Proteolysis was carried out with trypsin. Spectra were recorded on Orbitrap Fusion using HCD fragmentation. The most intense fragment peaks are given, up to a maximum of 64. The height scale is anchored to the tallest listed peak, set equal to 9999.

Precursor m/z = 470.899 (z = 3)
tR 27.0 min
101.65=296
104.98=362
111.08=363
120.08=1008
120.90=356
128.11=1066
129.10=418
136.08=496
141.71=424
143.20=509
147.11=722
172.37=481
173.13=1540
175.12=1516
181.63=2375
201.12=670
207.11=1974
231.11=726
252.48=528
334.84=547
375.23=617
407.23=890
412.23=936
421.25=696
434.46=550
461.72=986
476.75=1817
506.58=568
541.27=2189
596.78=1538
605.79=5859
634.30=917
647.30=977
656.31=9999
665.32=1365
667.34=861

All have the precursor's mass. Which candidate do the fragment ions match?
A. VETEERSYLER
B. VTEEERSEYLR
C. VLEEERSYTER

Candidate B. Matches among the b and y ions: 6 for A, 8 for B and 2 for C.

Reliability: 99%
Assignments: 136.08 imm Y, 173.13 a2, 175.12 y1, 201.12 b2, 412.23 y6++, 476.75 y7++, 541.27 y8++, 596.78 y9-H2O++, 605.79 y9++, 647.30 y10-H2O++, 656.31 y10++, 667.34 y5